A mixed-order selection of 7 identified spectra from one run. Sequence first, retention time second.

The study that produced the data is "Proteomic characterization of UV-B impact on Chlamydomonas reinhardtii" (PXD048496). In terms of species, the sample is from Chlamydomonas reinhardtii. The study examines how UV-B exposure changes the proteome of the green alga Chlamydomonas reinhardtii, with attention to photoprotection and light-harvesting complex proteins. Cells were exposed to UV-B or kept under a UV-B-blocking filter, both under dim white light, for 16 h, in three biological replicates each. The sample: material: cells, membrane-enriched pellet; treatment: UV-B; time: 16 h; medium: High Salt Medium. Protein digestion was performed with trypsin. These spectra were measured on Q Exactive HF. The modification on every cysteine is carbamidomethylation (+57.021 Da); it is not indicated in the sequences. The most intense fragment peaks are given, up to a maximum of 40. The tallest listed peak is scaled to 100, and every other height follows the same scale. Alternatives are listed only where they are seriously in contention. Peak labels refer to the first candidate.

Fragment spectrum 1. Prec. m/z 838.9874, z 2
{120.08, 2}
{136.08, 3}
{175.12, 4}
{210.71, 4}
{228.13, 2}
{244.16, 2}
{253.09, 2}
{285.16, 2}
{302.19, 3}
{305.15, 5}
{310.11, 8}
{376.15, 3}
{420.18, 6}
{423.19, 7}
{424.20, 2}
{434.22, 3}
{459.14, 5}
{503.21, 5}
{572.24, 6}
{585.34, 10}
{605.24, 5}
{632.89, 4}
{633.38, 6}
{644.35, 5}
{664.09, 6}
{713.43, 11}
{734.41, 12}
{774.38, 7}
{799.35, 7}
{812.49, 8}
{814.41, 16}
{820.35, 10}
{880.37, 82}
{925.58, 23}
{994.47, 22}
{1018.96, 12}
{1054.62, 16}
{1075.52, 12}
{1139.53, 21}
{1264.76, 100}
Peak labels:
- 175.12: y1
- 585.34: y5
- 713.43: y6
- 812.49: y7
- 925.58: y8
- 1054.62: y9
- 1264.76: y11
- 632.89: y11++
- 228.13: b2
- 285.16: b3
Sequence: LNGQPLELVKPEALR
Match confidence: 99%
Retention time: 42.3 min

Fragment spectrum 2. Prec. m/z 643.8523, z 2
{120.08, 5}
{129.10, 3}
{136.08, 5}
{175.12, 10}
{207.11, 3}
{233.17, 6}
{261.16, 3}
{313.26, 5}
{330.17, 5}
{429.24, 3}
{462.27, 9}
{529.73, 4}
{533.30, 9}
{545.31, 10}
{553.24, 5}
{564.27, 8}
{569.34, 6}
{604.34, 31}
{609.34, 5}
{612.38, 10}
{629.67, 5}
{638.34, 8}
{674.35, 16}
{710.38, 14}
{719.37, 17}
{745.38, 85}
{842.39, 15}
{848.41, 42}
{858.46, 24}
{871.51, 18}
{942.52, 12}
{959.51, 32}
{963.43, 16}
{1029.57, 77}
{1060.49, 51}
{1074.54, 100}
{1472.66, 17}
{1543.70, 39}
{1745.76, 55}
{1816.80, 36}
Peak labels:
- 175.12: y1
- 545.31: y4
- 674.35: y5
- 745.38: y6
- 858.46: y7
- 959.51: y8
- 1074.54: y9
- 429.24: b4
- 330.17: internal-LDT
Sequence: VLDTLAEIQER
Match confidence: 99%
Retention time: 35.1 min

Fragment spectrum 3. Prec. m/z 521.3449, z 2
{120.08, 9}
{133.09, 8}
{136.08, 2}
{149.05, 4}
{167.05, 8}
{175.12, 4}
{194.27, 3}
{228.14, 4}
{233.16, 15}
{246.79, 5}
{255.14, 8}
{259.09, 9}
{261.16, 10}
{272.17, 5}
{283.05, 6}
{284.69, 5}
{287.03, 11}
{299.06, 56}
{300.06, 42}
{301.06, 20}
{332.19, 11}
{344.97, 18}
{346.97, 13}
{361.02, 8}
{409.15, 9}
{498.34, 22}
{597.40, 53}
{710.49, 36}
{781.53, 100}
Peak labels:
- 175.12: y1
- 272.17: y2
- 498.34: y4
- 597.40: y5
- 710.49: y6
- 781.53: y7
- 261.16: b2
- 332.19: b3
- 255.14: y2-NH3
- 233.16: a2
- 120.08: imm(F)
Sequence: FLALVLLPR
Match confidence: 99%
Retention time: 85.0 min

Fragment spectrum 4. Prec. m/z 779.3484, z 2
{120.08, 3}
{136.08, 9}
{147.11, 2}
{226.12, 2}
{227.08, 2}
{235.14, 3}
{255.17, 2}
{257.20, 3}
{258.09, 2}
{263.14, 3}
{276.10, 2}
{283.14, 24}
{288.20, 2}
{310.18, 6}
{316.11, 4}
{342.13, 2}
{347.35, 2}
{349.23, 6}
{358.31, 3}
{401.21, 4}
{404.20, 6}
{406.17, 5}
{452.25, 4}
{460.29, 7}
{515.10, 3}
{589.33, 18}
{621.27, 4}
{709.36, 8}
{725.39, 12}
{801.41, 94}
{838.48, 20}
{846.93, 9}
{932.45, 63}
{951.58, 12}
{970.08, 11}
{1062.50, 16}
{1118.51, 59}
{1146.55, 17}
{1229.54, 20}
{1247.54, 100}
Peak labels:
- 288.20: y2
- 460.29: y4
- 589.33: y5
- 801.41: y7
- 401.21: y7++
- 932.45: y8
- 1118.51: y10
- 1247.54: y11
- 1229.54: y11-H2O
- 283.14: a2
- 316.11: internal-EGE
- 342.13: internal-PDE
- 120.08: imm(F)
- 136.08: imm(Y)
Sequence: YFEGEMPDEATIR
Match confidence: 99%
Retention time: 34.6 min

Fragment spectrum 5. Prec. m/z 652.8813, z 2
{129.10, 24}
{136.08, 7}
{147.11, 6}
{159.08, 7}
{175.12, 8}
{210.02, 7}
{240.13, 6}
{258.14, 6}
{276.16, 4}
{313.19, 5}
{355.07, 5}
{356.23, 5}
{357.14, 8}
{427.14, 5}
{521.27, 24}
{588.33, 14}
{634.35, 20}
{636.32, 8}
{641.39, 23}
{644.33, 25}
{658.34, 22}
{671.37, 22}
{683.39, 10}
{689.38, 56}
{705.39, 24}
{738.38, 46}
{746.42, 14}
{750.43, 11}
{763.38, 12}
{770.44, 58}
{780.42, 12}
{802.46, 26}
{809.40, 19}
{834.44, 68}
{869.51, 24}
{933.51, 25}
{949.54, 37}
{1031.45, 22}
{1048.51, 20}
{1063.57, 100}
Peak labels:
- 147.11: y1
- 276.16: y2
- 588.33: y6
- 689.38: y7
- 802.46: y8
- 949.54: y9
- 1063.57: y10
- 356.23: b3
- 129.10: y1-H2O
- 258.14: y2-H2O
- 671.37: y7-H2O
- 313.19: internal-GGVV
Sequence: LKNFLTGGVVEK
Match confidence: 99%
Retention time: 27.3 min

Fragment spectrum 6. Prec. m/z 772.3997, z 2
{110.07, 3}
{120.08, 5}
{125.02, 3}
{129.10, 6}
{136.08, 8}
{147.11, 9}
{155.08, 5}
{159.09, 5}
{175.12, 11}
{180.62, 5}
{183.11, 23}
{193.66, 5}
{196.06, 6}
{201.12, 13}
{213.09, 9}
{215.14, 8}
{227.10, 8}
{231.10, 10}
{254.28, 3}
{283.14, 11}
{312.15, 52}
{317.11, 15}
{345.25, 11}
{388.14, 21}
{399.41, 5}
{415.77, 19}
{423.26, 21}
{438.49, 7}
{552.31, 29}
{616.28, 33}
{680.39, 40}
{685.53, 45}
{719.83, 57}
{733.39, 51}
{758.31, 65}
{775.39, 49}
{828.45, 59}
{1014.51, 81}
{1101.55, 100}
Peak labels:
- 147.11: y1
- 423.26: y3
- 552.31: y4
- 828.45: y6
- 1014.51: y8
- 1101.55: y9
- 201.12: b2
- 129.10: y1-H2O
- 183.11: b2-H2O
- 312.15: b3-H2O
- 213.09: internal-TE-H2O
- 231.10: internal-TE
- 136.08: imm(Y)
Sequence: VTELSADLYEYLK
Match confidence: 99%
Retention time: 75.4 min

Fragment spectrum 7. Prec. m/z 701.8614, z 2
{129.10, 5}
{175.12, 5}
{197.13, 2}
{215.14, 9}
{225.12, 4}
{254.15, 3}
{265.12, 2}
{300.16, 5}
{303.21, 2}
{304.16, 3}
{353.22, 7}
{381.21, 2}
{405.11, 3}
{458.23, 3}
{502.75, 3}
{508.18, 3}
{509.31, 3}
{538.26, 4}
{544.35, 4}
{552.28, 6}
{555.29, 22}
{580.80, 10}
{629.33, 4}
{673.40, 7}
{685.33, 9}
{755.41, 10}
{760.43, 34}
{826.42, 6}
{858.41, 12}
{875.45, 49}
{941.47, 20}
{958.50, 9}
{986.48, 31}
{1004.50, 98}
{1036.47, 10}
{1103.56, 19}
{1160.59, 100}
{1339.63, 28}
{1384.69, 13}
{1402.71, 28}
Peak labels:
- 303.21: y2
- 544.35: y4
- 673.40: y5
- 760.43: y6
- 875.45: y7
- 1004.50: y8
- 502.75: y8++
- 1103.56: y9
- 552.28: y9++
- 1160.59: y10
- 580.80: y10++
- 300.16: b3
- 129.10: y1-H2O
- 986.48: y8-H2O
- 225.12: b2-H2O
- 381.21: b4-H2O
- 215.14: a2
- 1402.71: p
- 458.23: internal-SEQL
Sequence: ELGVEDSEQLRK
Match confidence: 99%
Retention time: 13.5 min